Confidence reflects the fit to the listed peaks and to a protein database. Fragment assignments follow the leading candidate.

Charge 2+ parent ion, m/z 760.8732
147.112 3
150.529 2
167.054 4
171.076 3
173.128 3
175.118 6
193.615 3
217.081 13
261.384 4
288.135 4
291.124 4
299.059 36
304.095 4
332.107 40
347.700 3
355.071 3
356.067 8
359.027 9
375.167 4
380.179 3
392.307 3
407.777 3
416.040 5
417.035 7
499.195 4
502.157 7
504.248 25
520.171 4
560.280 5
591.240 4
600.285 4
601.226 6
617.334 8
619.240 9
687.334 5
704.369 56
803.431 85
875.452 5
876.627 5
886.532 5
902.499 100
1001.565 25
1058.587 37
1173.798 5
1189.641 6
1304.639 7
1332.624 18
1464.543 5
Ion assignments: 175.118: y1 +R; 504.248: y5; 617.334: y6 +L; 704.369: y7 +S; 803.431: y8 +V; 902.499: y9 +V; 1001.565: y10 +V; 1058.587: y11 +G; 1189.641: y12 +M; 1304.639: y13 +D; 217.081: b2 +SE; 332.107: b3 +D; 520.171: b5 +MG; 619.240: b6 +V; 687.334: y7-NH3; 502.157: b5-H2O; 601.226: b6-H2O; 591.240: a6; 288.135: int MGV; 304.095: int DMG
Best candidate: SEDMGVVVSLGTGNR, 99%
Modified residues: none | Molecular formula: C61H105N19O24S | Calculated mass: 1519.7301 Da | Intensity explained: 73% | Protein: Double-stranded RNA-specific adenosine deaminase (ADAR, P55265) | Residues: 878-892 | Species: Homo sapiens | Precursor neutral mass: 1519.732 Da | Peptide ends: one end was not made by the enzyme

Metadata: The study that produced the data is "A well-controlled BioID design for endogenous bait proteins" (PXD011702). Sample from Homo sapiens. The sample: strain: HCT116; material: cells; treatment: doxorubicin and biotin; dose: doxorubicin 1 µM; biotin 50 µM; time: 24 h; medium: McCoy's 5A with dialyzed FBS; extract: streptavidin enrichment of biotinylated proteins. enzyme=trypsin. Instrument | Q Exactive. Charge deconvolution was applied to those fragments whose charge was readable.